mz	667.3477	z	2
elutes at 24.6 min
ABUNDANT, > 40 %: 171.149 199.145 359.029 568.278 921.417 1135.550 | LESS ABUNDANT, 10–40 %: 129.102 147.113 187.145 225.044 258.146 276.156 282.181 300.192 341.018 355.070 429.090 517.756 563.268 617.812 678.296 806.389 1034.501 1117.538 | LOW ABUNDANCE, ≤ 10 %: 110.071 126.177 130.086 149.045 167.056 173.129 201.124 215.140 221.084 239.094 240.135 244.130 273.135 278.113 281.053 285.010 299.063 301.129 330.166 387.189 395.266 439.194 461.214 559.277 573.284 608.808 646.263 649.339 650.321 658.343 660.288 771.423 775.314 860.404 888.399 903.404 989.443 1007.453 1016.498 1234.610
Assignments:
m/z 147.113: y1+ +K
m/z 276.156: y2+ +E
m/z 563.268: y5+ +GTE
m/z 678.296: y6+ +D
m/z 806.389: y7+ +K
m/z 921.417: y8+ +D
m/z 461.214: y8++
m/z 1034.501: y9+ +I
m/z 517.756: y9++
m/z 1135.550: y10+ +T
m/z 568.278: y10++
m/z 1234.610: y11+ +V
m/z 617.812: y11++
m/z 199.145: b2+ +VV
m/z 300.192: b3+ +T
m/z 771.423: b7+
m/z 129.102: y1-H2O+
m/z 130.086: y1-NH3+
m/z 258.146: y2-H2O+
m/z 387.189: y3-H2O+
m/z 660.288: y6-H2O+
m/z 903.404: y8-H2O+
m/z 1016.498: y9-H2O+
m/z 1117.538: y10-H2O+
m/z 559.277: y10-H2O++
m/z 608.808: y11-H2O++
m/z 282.181: b3-H2O+
m/z 395.266: b4-H2O+
m/z 171.149: a2+
m/z 658.343: precursor-H2O++
m/z 173.129: internal VT-CO
m/z 187.145: internal TI-CO
m/z 201.124: internal VT
m/z 215.140: internal TI
m/z 244.130: internal DK
m/z 330.166: internal TID
Putative peptide: VVTIDKDGTEEK
Assignment confidence: very high, 99%
Calculated mass: 1332.6773 Da | Precursor mass error: +2.7 ppm | Cleavages seen: 9 of 11 | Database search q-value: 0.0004 | Protein: Proteasome subunit beta (psmb9a, Q9PUS3) | Protein positions: 194-205 | Organism: Danio rerio | Precursor neutral mass: 1332.681 Da | Cleavage: one end was not made by the enzyme

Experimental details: The material is from Danio rerio. Sample details: material: gut; genotype: wild type. Peptides were produced with trypsin as the protease. Instrument and fragmentation method: Orbitrap Exploris 480, HCD.